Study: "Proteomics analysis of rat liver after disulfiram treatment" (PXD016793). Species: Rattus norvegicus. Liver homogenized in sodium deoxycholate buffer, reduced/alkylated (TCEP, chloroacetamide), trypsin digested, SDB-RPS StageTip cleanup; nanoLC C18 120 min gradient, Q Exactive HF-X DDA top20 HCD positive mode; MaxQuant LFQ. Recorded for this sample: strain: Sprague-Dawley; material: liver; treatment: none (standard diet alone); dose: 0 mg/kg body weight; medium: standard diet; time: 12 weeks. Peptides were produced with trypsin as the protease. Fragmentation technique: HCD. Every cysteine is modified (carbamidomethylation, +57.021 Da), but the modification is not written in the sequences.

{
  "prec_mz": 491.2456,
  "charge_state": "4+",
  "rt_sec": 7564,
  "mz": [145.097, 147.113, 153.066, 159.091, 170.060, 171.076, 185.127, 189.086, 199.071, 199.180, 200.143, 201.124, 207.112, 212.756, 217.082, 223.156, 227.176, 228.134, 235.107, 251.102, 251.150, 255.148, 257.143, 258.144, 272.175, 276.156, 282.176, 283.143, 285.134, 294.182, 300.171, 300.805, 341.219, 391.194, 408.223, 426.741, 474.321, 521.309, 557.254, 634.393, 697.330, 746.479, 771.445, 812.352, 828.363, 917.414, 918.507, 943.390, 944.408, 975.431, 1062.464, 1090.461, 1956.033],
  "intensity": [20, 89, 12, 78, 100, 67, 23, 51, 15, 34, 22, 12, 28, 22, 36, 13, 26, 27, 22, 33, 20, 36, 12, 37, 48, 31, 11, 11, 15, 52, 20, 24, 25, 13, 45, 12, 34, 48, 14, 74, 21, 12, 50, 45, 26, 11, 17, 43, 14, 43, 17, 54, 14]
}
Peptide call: TDYDRYVMFHLINFK
Certainty: high
Modifications: none | Formula: C92H132N22O24S | Calculated mass: 1960.9506 Da | Precursor mass error: +1.4 ppm | Matched intensity: 31% | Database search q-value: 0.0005 | Precursor neutral mass: 1960.953 Da | Order not shown by the fragments: T1-D2, Y3-M8
Assigned peaks: 147.11 [y1], 189.09 [a2], 199.07 [b2-H2O], 217.08 [b2], 294.18 [y2], 341.22 [int LIN], 391.19 [y3-NH3], 408.22 [y3], 521.31 [y4], 634.39 [y5], 771.45 [y6], 918.51 [y7]